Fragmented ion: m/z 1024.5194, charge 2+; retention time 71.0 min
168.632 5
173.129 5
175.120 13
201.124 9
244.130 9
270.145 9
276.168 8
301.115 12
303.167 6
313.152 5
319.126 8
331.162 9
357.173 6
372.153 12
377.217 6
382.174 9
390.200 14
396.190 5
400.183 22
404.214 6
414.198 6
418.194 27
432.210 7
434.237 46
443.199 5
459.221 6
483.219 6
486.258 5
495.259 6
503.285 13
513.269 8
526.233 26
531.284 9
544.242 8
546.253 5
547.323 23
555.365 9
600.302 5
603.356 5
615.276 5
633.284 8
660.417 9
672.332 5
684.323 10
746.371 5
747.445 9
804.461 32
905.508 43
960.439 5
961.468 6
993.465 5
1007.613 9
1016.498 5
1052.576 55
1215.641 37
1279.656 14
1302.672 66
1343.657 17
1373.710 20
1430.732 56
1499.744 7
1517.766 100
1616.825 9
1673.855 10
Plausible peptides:
1. ISSSGVSGASYFTGSIIGTTR (prob. 0.99)
Mods: none
Elemental formula: C88H142N24O32
Precursor mass error: +1.0 ppm
Share of listed intensity explained: 68%
Backbone bonds with an ion: 17 of 20
From protein: Photosystem II stability/assembly factor HCF136 (HCF, D7FML1)
Residues: 246-266
Taxon: Ectocarpus siliculosus
Residues the ladder does not order: I1-S2, S15-I16
Peaks accounted for:
  175.120 y1
  276.168 y2
  377.217 y3
  434.237 y4
  547.323 y5
  747.445 y7
  804.461 y8
  905.508 y9
  1052.576 y10
  1215.641 y11
  1302.672 y12
  1373.710 y13
  1430.732 y14
  1517.766 y15
  1616.825 y16
  1673.855 y17
  201.124 b2
  432.210 b5
  531.284 b6
  746.371 b9
  1499.744 y15-H2O
  270.145 b3-H2O
  414.198 b5-H2O
  513.269 b6-H2O
  600.302 b7-H2O
  173.129 a2
  404.214 a5
  503.285 a6
  244.130 int SGV
  319.126 int SSSG
  331.162 int SSGV

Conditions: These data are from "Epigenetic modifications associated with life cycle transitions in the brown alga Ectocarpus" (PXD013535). Origin (species): Ectocarpus siliculosus. Sample conditions: strain: Ec32; material: histones from isolated nuclei; extract: acid-extracted histones, SDS-PAGE gel band, protease digest. The peptides come from proteins digested with trypsin. Instrument = Q Exactive HF-X; fragmentation = HCD.